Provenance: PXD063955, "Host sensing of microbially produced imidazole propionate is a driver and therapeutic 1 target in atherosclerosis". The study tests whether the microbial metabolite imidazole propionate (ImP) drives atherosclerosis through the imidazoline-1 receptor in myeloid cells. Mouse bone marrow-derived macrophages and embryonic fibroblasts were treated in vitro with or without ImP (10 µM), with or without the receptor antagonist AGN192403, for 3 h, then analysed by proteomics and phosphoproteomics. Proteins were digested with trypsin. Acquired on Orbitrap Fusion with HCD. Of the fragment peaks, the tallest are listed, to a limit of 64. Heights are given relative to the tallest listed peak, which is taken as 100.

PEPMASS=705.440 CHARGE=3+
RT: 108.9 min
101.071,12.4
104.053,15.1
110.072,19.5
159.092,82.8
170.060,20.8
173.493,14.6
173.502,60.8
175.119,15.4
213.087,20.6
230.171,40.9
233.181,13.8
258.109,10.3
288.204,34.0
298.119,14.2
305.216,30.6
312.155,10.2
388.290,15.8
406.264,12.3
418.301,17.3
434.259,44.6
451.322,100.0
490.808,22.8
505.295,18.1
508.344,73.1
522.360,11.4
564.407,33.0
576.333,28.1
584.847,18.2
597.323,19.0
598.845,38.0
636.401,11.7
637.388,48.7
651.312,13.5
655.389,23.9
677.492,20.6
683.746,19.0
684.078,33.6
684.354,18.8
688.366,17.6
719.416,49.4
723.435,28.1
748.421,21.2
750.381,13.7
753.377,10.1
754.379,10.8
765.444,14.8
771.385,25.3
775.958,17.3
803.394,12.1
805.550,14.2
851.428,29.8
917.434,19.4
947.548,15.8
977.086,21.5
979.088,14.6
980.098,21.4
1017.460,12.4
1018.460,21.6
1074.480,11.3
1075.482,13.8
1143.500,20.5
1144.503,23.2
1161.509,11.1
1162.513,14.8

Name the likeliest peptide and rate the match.
[TMTpro]-K[TMTpro]QDSEIQILK[TMTpro]
Confidence: near certain

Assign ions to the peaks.
101.071 -> imm. Q, 305.216 -> tag ion, 451.322 -> y1, 490.808 -> b3++, 564.407 -> y2, 598.845 -> b5++, 655.389 -> b6++, 677.492 -> y3, 719.416 -> b7++, 775.958 -> b8++, 805.550 -> y4
Looks chimeric with: [TMTpro]-EYSSMDGSWQEGK[TMTpro] (3+, m/z 704.68): 508.344 -> y2, 597.323 -> b2, 637.388 -> y3, 684.354 -> b3, 765.444 -> y4, 771.385 -> b4, 1017.460 -> b6, 1074.480 -> b7, 1161.509 -> b8